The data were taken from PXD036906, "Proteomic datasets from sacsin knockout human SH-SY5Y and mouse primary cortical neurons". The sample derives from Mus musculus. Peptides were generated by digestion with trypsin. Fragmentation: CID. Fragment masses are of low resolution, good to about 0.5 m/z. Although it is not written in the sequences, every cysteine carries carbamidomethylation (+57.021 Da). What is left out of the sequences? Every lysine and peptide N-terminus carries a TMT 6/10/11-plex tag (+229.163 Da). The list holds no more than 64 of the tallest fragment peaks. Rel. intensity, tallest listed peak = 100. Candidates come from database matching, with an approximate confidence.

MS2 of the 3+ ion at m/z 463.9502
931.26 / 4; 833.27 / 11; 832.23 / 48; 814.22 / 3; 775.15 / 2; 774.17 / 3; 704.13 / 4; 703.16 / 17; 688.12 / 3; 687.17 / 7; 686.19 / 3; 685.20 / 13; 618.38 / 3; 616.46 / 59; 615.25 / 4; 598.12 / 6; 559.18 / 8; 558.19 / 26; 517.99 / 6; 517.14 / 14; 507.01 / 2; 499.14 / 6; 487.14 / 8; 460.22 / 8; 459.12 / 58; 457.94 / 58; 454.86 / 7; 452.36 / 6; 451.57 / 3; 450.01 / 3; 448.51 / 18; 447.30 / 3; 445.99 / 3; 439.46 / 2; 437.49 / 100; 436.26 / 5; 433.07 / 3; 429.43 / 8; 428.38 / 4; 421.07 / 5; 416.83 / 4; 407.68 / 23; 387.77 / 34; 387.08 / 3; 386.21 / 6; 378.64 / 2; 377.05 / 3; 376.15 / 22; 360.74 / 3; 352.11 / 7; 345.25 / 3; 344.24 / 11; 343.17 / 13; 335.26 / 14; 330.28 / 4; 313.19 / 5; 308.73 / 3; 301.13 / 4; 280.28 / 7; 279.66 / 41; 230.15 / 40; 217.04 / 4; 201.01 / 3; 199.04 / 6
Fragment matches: y1 376.15 | y4 703.16 | y4++ 352.11 | y5 832.23 | y7++ 517.14 | b2 459.12 | b2++ 230.15 | b3 558.19 | b3++ 279.66 | b4 687.17 | y4-H2O++ 343.17 | y5-H2O++ 407.68 | b4-H2O++ 335.26 | parent-H2O+++ 457.94 | y1 isotope 377.05 | b2 isotope 460.22 | b3 isotope 559.18 | b4 isotope 688.12 | y4 isotope 704.13 | y5 isotope 833.27
Putative peptide: QTVEVLDK (55%)
Measured neutral mass: 1388.829 Da